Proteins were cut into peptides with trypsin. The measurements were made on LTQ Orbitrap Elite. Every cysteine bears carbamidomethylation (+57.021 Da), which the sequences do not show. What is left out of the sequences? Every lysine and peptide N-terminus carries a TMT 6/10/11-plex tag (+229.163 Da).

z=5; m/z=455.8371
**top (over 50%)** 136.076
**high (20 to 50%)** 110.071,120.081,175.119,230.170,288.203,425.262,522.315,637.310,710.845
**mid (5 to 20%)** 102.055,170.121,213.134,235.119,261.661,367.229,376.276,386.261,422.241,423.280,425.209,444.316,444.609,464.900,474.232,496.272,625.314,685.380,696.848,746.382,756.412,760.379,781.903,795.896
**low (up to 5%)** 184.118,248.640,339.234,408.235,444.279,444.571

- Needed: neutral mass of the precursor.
  Computed: 2274.149 Da. Method: (m/z − 1.00728) × 5.

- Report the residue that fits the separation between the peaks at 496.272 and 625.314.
  Gap of 129.042 observed, consistent with residue mass 129.043 for glutamate (E).

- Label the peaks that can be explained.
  {"y1 +R": 175.119, "y2 +L": 288.203, "y3 +H": 425.262, "y3^2": 213.134, "y4 +P": 522.315, "y4^2": 261.661, "y5 +Y": 685.380, "y6 +A": 756.412, "b1 +H": 367.229, "b1^2": 184.118, "b2 +E": 496.272, "b2^2": 248.640, "b3 +E": 625.314, "b8^2": 637.310, "b8^3": 425.209, "b9^2 +F": 710.845, "b9^3": 474.232, "b10^2 +V": 760.379, "b11^2 +A": 795.896, "y3-NH3": 408.235, "a1": 339.234, "internal PH": 235.119, "immonium E": 102.055, "immonium H": 110.071, "immonium F": 120.081, "immonium Y": 136.076, "whole tag": 230.170}

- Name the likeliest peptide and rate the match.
  HEEHERPEFVAYPHLR
Confidence in the match: 0.99

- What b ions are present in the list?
  b1, b2, b3, b8, b9, b10 and b11.

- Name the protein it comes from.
  Cytochrome c oxidase subunit 6A1, mitochondrial (Cox6a1, P10818), residues 65 to 80.

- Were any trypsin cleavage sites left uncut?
  Zero.